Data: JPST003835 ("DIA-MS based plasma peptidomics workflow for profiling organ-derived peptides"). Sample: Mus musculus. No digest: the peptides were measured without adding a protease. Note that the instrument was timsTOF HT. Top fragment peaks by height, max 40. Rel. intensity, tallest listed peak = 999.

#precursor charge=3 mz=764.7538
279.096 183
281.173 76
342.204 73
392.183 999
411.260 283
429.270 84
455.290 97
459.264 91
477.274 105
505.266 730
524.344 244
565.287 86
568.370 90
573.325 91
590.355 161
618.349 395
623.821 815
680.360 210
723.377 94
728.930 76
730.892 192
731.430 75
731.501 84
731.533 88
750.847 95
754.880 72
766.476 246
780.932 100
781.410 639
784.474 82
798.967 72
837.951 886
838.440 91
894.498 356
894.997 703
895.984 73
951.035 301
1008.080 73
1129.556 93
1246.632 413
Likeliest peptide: YDLLILTTIPGLNYRHYQV 90%
Molecular formula: C108H166N26O29 | Calculated mass: 2291.2314 Da | Error: +3.6 ppm | Share of listed intensity explained: 75% | Cleavages seen: 8 of 18 | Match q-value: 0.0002 | Taxon: Mus musculus | Neutral mass: 2291.240 Da
Peak labels:
279.096 183 b2
281.173 76 none
342.204 73 int. DLL
392.183 999 b3
411.260 283 none
429.270 84 int. ILTT
455.290 97 none
459.264 91 none
477.274 105 a4
505.266 730 b4
524.344 244 none
565.287 86 none
568.370 90 none
573.325 91 none
590.355 161 a5
618.349 395 b5
623.821 815 y10^2
680.360 210 y11^2
723.377 94 none
728.930 76 none
730.892 192 y12^2
731.430 75 b6
731.501 84 none
731.533 88 none
750.847 95 none
754.880 72 none
766.476 246 none
780.932 100 none
781.410 639 y13^2
784.474 82 none
798.967 72 none
837.951 886 y14^2
838.440 91 none
894.498 356 y15^2
894.997 703 y15^2 M+1
895.984 73 none
951.035 301 y16^2
1008.080 73 none
1129.556 93 none
1246.632 413 y10